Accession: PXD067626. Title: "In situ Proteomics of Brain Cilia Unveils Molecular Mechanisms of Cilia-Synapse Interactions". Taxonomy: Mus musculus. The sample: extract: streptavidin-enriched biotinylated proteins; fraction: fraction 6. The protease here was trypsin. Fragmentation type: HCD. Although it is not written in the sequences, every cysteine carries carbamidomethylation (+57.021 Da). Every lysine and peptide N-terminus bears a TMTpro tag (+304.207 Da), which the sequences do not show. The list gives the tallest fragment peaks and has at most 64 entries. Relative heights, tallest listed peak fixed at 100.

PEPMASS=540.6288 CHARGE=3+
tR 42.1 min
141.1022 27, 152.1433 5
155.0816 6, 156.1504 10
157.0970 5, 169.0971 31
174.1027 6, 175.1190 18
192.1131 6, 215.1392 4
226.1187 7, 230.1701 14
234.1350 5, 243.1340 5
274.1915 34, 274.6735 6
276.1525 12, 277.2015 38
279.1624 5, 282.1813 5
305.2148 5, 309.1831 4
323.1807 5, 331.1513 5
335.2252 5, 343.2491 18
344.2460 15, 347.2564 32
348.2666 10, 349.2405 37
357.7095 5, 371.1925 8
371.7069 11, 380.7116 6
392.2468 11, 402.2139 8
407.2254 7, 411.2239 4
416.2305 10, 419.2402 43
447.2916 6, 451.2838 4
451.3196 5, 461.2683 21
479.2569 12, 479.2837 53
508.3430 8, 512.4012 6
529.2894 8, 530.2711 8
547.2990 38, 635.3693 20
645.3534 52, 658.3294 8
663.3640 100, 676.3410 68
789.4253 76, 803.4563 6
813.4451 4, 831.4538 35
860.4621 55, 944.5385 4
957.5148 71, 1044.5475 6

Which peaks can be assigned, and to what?
663.36 → b4
789.43 → y6
957.51 → y8
676.34 → y5
860.46 → y7
479.28 → b2
645.35 → b4-H2O
419.24 → y3
547.30 → y4
831.45 → b6
169.10 → int(PA)
141.10 → int(PA-CO)
461.27 → b2-H2O
635.37 → a4
175.12 → y1
479.26 → y8++
392.25 → b1
530.27 → y4-NH3
658.33 → y5-H2O
529.29 → y4-H2O
371.19 → int(LEQ)
402.21 → y3-NH3
226.12 → int(QP)
1044.55 → y9
803.46 → a6
243.13 → int(LE)
305.21 → cleaved tag
282.18 → int(PAL)
411.22 → int(PALE)
813.45 → b6-H2O
944.54 → b7
451.28 → a2
215.14 → int(LE-CO)

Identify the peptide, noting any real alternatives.
SSPSPALEQPFR (99%)